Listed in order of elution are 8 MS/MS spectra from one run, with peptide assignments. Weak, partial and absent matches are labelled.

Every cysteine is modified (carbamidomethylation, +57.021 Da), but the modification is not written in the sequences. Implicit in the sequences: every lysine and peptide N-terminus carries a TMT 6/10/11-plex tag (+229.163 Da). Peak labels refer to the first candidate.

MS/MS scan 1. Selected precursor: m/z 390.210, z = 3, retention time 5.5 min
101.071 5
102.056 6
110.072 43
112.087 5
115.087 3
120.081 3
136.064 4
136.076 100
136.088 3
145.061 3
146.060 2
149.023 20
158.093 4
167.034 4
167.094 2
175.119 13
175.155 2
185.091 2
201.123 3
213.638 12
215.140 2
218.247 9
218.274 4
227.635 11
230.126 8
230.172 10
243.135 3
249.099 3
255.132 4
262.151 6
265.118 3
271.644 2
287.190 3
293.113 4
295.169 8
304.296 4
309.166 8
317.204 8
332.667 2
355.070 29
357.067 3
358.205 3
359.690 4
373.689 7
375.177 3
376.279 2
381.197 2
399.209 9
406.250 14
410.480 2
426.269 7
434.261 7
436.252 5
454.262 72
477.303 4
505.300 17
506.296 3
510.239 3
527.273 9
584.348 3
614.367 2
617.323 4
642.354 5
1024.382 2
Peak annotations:
101.07  imm Q
110.07  imm H
112.09  imm R-NH3
120.08  imm F
158.09  y1-NH3
175.12  y1
230.17  cleaved tag
255.13  y4-H2O 2+
262.15  y2
287.19  b1
332.67  y5 2+
381.20  y3-H2O
399.21  y3
434.26  b2
477.30  a3
505.30  b3
510.24  y4-NH3
527.27  y4
642.35  b4
Putative peptide: GFAHQHSR (99%)
Mods: only the fixed ones; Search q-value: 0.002; Protein's organism: Rattus norvegicus; Residues whose order the peaks leave open: none

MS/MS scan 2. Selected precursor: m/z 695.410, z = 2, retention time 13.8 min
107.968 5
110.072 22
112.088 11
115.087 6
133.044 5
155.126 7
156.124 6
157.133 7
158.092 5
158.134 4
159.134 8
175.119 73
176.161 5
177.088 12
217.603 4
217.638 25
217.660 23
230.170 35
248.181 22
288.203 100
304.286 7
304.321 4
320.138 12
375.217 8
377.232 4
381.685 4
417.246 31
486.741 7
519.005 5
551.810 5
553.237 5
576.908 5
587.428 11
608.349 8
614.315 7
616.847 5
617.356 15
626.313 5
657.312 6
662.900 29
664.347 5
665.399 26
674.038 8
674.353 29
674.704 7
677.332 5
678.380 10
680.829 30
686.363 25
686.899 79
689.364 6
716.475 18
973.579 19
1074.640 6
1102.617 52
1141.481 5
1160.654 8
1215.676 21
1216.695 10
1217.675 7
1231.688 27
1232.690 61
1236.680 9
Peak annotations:
112.09  imm R-NH3
158.09  y1-NH3
175.12  y1
230.17  cleaved tag
288.20  y2
417.25  y3
551.81  b5 2+
587.43  b1
608.35  b6 2+
657.31  y5-NH3
674.35  y5
686.90  precursor-NH3 2+
716.48  b2
973.58  b4
1102.62  b5
Putative peptide: KEQEELR (85%) or anything else (15%)
Mods: only the fixed ones; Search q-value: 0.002; Protein's organism: Rattus norvegicus; Residues whose order the peaks leave open: Q3-E4

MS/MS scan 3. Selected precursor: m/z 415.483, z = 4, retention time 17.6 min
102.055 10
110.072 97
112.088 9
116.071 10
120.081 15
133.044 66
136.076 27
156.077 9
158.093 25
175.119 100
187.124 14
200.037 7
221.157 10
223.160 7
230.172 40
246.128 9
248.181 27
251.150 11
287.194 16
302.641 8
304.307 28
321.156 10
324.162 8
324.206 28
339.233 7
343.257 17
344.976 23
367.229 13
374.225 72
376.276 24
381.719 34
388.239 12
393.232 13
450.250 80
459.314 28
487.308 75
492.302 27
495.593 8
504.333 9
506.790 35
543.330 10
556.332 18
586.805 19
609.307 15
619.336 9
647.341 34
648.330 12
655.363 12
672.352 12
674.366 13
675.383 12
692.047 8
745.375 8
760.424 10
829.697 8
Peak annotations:
110.07  imm H
112.09  imm R-NH3
133.04  imm C(cam)
158.09  y1-NH3
175.12  y1
230.17  cleaved tag
251.15  internal-LH
287.19  b1
324.21  y3 2+
374.23  b2
381.72  y4 2+
450.25  y5 2+
459.31  a3
487.31  b3
506.79  y6 2+
586.81  y7 2+
647.34  b4
760.42  b5
Putative peptide: GSICLHDKDR (99%)
Mods: only the fixed ones; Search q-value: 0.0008; Protein's organism: Rattus norvegicus; Residues whose order the peaks leave open: K8-D9

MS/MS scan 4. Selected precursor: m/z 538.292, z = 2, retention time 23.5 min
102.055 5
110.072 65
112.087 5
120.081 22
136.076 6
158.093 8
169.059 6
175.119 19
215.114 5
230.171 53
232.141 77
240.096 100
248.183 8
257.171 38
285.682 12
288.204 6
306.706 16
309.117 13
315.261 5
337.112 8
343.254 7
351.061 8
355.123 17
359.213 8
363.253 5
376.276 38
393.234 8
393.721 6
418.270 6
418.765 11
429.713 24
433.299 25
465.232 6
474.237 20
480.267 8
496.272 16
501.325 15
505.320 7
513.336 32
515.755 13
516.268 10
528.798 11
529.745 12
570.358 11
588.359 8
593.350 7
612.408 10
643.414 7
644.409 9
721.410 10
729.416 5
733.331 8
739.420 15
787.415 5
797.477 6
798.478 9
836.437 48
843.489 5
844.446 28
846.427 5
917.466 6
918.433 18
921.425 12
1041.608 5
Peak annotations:
112.09  imm R-NH3
158.09  y1-NH3
175.12  y1
215.11  y2-NH3
230.17  cleaved tag
232.14  y2
315.26  a1
343.25  b1
501.33  b3
729.42  b5
733.33  y7
844.45  b6
Putative peptide: LGTPMDGR (99%)
Mods: only the fixed ones; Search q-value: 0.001; Protein's organism: Rattus norvegicus; Residues whose order the peaks leave open: G2-T3, P4-M5

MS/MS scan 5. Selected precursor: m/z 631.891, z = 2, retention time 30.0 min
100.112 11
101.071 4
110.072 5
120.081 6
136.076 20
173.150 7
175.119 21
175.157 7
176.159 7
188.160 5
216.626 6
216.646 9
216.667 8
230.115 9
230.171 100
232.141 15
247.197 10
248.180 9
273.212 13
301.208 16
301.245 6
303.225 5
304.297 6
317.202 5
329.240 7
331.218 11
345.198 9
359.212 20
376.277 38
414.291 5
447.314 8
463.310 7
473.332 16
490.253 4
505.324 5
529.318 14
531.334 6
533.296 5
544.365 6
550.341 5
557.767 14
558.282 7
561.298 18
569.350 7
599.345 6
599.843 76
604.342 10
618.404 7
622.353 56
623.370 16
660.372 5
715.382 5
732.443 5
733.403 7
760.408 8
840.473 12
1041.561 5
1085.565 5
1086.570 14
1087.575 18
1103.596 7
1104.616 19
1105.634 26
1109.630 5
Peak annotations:
230.17  cleaved tag
317.20  b1
376.28  y1
531.33  b3
623.37  precursor-NH3 2+
660.37  b4
732.44  y4
Putative peptide: STLELNK (60%) or TLSNLEK (15%) or anything else (25%)
The evidence is split between these peptides.

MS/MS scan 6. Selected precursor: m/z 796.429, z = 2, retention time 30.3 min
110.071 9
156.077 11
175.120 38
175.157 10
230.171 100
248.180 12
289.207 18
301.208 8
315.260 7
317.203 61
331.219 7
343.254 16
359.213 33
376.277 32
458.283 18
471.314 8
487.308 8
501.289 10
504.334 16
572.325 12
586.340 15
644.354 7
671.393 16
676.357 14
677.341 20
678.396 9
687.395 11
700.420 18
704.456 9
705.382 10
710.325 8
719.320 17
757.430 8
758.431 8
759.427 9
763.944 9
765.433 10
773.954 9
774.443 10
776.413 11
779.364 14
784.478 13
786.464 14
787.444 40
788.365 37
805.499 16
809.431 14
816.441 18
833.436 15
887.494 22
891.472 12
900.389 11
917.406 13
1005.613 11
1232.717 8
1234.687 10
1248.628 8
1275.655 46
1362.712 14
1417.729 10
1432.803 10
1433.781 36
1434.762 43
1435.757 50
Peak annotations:
175.12  y1
230.17  cleaved tag
289.21  a1
317.20  b1
644.35  y6-H2O
705.38  b4
759.43  y7
776.41  b5
816.44  y8
833.44  b6
887.49  y9
1275.66  y12
1417.73  b12
Putative peptide: SPYQAGPVMGTVR (90%)
Mods: only the fixed ones; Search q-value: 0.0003; Residues whose order the peaks leave open: P2-Q4, P7-V12

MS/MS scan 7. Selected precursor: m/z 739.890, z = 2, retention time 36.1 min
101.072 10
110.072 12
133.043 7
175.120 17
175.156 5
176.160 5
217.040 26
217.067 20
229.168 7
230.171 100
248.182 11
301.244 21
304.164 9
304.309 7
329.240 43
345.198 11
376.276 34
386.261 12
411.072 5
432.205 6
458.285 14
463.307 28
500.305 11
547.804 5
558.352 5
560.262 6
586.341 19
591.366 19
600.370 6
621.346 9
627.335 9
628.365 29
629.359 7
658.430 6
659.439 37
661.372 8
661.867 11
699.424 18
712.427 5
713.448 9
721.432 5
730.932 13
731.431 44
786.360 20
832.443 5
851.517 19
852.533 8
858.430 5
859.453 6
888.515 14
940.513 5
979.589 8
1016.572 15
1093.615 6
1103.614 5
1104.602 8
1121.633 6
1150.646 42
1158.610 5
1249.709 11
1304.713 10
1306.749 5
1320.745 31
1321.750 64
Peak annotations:
175.12  y1
230.17  cleaved tag
304.16  y2
345.20  b1
458.29  b2
621.35  b3
832.44  b5
858.43  y7
Putative peptide: DLYPNLTEER (90%)
Mods: only the fixed ones; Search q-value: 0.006; Protein's organism: Rattus norvegicus; Residues whose order the peaks leave open: P4-N5, L6-E8

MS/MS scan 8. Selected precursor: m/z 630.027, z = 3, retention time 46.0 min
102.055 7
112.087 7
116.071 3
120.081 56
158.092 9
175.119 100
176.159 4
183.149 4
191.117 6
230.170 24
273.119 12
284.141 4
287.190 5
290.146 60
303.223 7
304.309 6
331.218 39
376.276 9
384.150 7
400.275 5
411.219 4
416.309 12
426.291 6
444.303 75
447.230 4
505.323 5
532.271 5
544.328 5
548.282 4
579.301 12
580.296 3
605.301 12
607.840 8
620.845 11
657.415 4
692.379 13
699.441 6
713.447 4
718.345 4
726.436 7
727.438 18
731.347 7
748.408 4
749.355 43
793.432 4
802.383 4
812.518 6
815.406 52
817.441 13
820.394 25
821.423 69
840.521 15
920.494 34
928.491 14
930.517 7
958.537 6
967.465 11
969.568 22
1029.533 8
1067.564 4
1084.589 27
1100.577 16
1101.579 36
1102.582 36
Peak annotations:
102.06  imm E
230.17  cleaved tag
376.28  y1
505.32  y2
544.33  b3
657.42  b4
748.41  y4
817.44  b5
930.52  b6
958.54  y6
Putative peptide: VQSLCLPLDQEK (90%)
Mods: only the fixed ones; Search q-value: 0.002; Protein's organism: Rattus norvegicus; Residues whose order the peaks leave open: V1-S3, P7-L8, D9-Q10
Further peaks fit a co-eluting peptide: YDALEVFAGSGTSGQR, charge 3, m/z 629.66; its peaks: y1 175.12, y4 447.23, y5 548.28, b3 579.30, y6 605.30, b4 692.38, y8 749.36, y9 820.39, b5 821.42, b6 920.49, y10 967.47, b7 1067.56

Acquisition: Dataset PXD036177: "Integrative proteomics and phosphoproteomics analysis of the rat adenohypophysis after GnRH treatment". This sample is of Rattus norvegicus origin. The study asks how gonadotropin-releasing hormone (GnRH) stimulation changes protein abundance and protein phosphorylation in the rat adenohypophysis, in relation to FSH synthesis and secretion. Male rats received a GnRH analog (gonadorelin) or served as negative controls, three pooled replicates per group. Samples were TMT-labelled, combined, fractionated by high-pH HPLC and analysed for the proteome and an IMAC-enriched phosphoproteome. The sample: material: adenohypophysis; multiplexed conditions: negative control and GnRH (gonadorelin) treated. The protease here was trypsin. Spectra were acquired by HCD fragmentation; the instrument was Q Exactive HF.